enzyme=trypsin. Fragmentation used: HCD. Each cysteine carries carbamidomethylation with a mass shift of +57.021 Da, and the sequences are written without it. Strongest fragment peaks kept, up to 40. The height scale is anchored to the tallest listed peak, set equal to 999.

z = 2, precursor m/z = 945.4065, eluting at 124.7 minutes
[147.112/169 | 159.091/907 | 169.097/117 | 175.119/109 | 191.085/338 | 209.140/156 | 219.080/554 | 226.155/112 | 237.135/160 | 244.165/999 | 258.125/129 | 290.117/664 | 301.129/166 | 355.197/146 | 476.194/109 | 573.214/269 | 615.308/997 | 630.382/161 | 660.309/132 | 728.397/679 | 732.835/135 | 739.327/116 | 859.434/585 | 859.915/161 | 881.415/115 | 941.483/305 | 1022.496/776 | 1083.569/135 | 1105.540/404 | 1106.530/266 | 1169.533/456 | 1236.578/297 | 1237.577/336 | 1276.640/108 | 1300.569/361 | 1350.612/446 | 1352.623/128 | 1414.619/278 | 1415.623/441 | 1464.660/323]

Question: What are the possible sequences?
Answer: SMAWNMM[Oxidation]YMLGGGAEPK
Confidence: 99%

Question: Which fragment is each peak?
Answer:
147.11 → y1
159.09 → immonium W
191.09 → a2
219.08 → b2
226.16 → y2-H2O
244.17 → y2
258.13 → internal-AW
290.12 → b3
301.13 → internal-WN
355.20 → y3-H2O
476.19 → b4
573.21 → b5-NH3
615.31 → y7
728.40 → y8
859.43 → y9
1022.50 → y10
1105.54 → y11-CH4SO
1169.53 → y11
1236.58 → y12-CH4SO
1237.58 → y12-CH4SO iso1
1300.57 → y12
1350.61 → y13-CH4SO
1414.62 → y13
1415.62 → y13 iso1

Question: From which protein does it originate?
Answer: Citrate synthase (B9G79_15575, A0A1Z3NBN3, Bdellovibrio bacteriovorus), residues 158 to 174.

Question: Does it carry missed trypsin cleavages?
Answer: The peptide contains none.